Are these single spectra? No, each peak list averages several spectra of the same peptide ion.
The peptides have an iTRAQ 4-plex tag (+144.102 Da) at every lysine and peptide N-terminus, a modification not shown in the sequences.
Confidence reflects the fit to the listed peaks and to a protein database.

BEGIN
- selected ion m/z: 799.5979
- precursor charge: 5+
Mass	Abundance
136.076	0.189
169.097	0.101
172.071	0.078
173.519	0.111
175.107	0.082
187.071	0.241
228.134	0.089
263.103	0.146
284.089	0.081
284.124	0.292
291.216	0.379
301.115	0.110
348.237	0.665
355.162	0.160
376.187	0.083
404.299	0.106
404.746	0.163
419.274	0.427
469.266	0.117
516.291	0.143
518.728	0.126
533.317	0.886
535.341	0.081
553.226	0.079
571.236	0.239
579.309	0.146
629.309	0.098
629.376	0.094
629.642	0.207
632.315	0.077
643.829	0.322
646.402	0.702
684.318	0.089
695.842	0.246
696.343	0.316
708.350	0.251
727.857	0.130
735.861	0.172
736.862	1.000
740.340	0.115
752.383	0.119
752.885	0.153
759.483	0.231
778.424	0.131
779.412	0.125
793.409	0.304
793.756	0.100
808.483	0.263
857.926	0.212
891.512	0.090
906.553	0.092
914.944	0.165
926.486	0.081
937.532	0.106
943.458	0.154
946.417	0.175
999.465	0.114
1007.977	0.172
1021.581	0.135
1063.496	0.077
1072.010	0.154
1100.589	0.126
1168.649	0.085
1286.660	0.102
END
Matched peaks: y1 at 291.216; y2 at 348.237; y3 at 419.274; y4 at 533.317; y5 at 646.402; y6 at 759.483; y7 at 906.553; y8 at 1021.581; y9 at 1168.649; y16++ at 926.486; b4 at 808.483; b4++ at 404.746; b5 at 937.532; b5++ at 469.266; b6 at 1100.589; b7++ at 579.309; b8 at 1286.660; b8++ at 643.829; b9++ at 708.350; b10++ at 736.862; b11++ at 793.409; b12++ at 857.926; b13++ at 914.944; b14++ at 943.458; b15++ at 1007.977; b16++ at 1072.010; y4-NH3 at 516.291; y5-NH3 at 629.376; b10-H2O++ at 727.857; b15-NH3++ at 999.465; b16-NH3++ at 1063.496; internal PA at 169.097; internal NG at 172.071; internal GE at 187.071; internal LN at 228.134; internal FD at 263.103; internal PAD at 284.124; internal ENG at 301.115; internal EQP at 355.162; internal DLF at 376.187; internal PADATD at 571.236; imm Y at 136.076
First choice: KLYDEYGEEGLENGEQPADATDLFDFILNAGK [99%]
PTMs: only the fixed ones
Formula: C170[13C]9H269N40[15N]3O60
Monoisotopic mass: 3992.9533 Da
Bonds covered: 22 of 31
Stretches of unproven order: K1-D4, P17-L23

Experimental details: Taxonomy: Plasmodium falciparum. Method used for fragmentation: HCD.